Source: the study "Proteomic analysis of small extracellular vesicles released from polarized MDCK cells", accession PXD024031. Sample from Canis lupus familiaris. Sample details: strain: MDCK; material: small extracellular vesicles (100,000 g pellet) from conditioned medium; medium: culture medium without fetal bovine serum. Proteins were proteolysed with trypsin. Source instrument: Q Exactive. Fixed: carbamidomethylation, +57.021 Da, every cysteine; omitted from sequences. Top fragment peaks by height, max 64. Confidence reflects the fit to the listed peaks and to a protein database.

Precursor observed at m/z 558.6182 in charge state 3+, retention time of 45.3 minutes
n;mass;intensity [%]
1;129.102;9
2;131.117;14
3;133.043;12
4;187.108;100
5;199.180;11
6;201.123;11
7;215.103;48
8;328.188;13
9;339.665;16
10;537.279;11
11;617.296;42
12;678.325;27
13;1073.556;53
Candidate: DVIICPDASLEDAKK
Posterior probability: 0.90
Alternative assignments: n/a
PTMs: only the fixed ones
Chemical formula: C71H120N18O26S
Calculated monoisotopic mass: 1672.8342 Da
Share of listed intensity explained: 81%
Cleavages seen: 4 of 14
Protein's organism: Canis lupus
Order not fixed by the main ion series: D1-V2, P6-K15
Peaks accounted for: 129.10 = y1-H2O | 133.04 = imm C(cam) | 187.11 = a2 | 201.12 = internal-SL | 215.10 = b2 | 328.19 = b3 | 537.28 = y10++ | 617.30 = y11++ | 1073.56 = y10